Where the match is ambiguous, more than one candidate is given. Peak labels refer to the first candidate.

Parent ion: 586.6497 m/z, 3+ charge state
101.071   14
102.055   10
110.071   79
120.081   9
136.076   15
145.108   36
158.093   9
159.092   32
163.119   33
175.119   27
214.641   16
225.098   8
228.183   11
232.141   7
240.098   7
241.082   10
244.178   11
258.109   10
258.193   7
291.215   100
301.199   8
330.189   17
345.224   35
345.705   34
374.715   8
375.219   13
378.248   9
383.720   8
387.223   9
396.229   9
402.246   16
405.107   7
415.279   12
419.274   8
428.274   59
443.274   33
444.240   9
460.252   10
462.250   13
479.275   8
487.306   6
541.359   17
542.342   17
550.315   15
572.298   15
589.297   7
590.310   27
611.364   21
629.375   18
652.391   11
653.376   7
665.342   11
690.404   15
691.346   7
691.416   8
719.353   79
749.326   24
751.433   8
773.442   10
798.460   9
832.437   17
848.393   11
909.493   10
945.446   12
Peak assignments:
291.215	y1
428.274	y2
214.641	y2++
541.359	y3
798.460	y5
244.178	b1
375.219	b2
462.250	b3
590.310	b4
719.353	b5
832.437	b6
652.391	y4-NH3
909.493	y6-NH3
444.240	b3-H2O
572.298	b4-H2O
240.098	internal-QE-H2O
258.109	internal-QE
101.071	imm Q
102.055	imm E
110.071	imm H
145.108	tag ion
Best match: (itraq4)-VMSQEIQEQLHK(itraq4) (confidence 0.90)
Modified residues: an iTRAQ 4-plex tag on the N-terminus and an iTRAQ 4-plex tag on K12
Theoretical neutral mass: 1756.9385 Da
Error: -6.4 ppm
Bond coverage: 10 of 11
Protein match: Cytoplasmic dynein 1 heavy chain 1 (Dync1h1, Q9JHU4)
Taxon: Mus musculus
Residues whose order the peaks leave open: E8-Q9

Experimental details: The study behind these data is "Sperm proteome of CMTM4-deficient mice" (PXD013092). Source species: Mus musculus. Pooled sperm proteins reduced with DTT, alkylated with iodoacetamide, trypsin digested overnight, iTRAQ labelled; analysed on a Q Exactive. The sample: material: sperm; itraq mix: Cmtm4 knockout and wild type. The sample was digested using trypsin. The measurements were made on Q Exactive.